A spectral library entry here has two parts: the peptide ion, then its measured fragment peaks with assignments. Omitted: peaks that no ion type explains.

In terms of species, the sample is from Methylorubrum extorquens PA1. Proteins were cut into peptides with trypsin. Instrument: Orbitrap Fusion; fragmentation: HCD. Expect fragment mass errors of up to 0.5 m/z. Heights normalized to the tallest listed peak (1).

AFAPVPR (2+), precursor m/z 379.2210
120.15; 0.66 "immonium F" | 158.06; 0.04 "y1-NH3" | 175.17; 0.10 "y1" | 191.12; 1.00 "a2" | 219.02; 0.45 "b2" |
234.63; 0.35 "y4++" | 254.08; 0.05 "y2-H2O" | 272.19; 0.37 "y2" | 371.23; 0.14 "y3" | 468.19; 0.80 "y4" |
469.27; 0.19 "y4 isotope" | 539.39; 0.35 "y5" | 540.45; 0.06 "y5 isotope"
Confidence: confident

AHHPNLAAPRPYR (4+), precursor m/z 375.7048
110.25; 0.55 "immonium H" | 136.08; 0.23 "immonium Y" | 175.03; 0.58 "y1" | 209.01; 0.42 "b2" | 346.21; 0.27 "b3" |
380.37; 0.44 "y6++" | 415.81; 1.00 "y7++" | 431.56; 0.28 "y11+++" | 435.32; 0.33 "y3" | 472.36; 0.65 "y8++" |
529.38; 0.64 "y9++" | 578.10; 0.73 "y10++"
Confidence: confident

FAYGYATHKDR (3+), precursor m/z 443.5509
120.11; 1.00 "immonium F" | 136.07; 0.57 "immonium Y" | 175.15; 0.25 "y1" | 191.14; 0.42 "a2" | 219.05; 0.11 "b2" |
278.20; 0.10 "y4++" | 364.15; 0.10 "y6++ or b3-H2O" | 418.22; 0.10 "y3" | 465.35; 0.20 "y8-H2O++" | 474.41; 0.44 "y8++" |
555.58; 0.48 "y9++" | 591.52; 0.29 "y10++" | 656.31; 0.19 "y5" | 727.37; 0.28 "y6" | 728.37; 0.08 "y6 isotope" |
947.59; 0.09 "y8"
Confidence: confident

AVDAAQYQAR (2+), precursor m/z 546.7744
143.10; 1.00 "a2" | 171.16; 0.38 "b2" | 175.08; 0.10 "y1" | 246.15; 0.14 "y2" | 258.04; 0.22 "a3" |
286.18; 0.40 "b3" | 329.16; 0.17 "a4" | 357.19; 0.15 "b4" | 374.10; 0.16 "y3" | 511.22; 0.10 "y9++" |
537.32; 0.41 "y4" | 665.39; 0.47 "y5" | 666.37; 0.09 "y5 isotope" | 736.42; 0.51 "y6" | 737.45; 0.10 "y6 isotope" |
807.44; 0.37 "y7" | 808.40; 0.11 "y7 isotope" | 922.46; 0.47 "y8" | 923.44; 0.22 "y8 isotope"
Confidence: confident